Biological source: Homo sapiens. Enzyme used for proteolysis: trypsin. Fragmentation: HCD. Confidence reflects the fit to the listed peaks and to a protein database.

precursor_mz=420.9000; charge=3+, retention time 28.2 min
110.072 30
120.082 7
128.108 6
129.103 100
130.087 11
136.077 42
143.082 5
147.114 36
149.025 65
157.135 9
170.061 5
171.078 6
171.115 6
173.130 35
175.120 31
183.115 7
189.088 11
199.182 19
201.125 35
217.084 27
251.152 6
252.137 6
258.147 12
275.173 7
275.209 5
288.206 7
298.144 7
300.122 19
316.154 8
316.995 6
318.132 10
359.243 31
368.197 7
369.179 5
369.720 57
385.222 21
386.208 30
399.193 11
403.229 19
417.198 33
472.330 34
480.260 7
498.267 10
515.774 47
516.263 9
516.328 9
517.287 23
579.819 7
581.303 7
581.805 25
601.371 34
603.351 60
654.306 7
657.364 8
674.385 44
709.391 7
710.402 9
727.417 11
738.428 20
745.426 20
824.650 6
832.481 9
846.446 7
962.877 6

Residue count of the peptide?
Peptide length = 12 residues.

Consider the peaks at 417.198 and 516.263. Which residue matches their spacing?
The two peaks differ by 99.065; this matches valine (V), residue mass 99.068.

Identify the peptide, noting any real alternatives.
VTSEVAASLQQK
Posterior probability: 0.99

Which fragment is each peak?
129.103 y1-H2O; 130.087 y1-NH3; 147.114 y1; 173.130 a2; 183.115 b2-H2O; 201.125 b2; 258.147 y2-NH3; 275.173 y2; 298.144 int SEV-H2O; 300.122 int TSE-H2O; 316.154 int SEV; 318.132 int TSE; 385.222 y3-H2O; 386.208 y3-NH3; 399.193 b4-H2O; 403.229 y3; 417.198 b4; 516.263 b5; 581.303 y11^2+; 603.351 y5; 657.364 y6-NH3; 674.385 y6; 727.417 y7-H2O; 745.426 y7

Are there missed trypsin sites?
Count: 0.

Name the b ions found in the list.
b2, b4 and b5.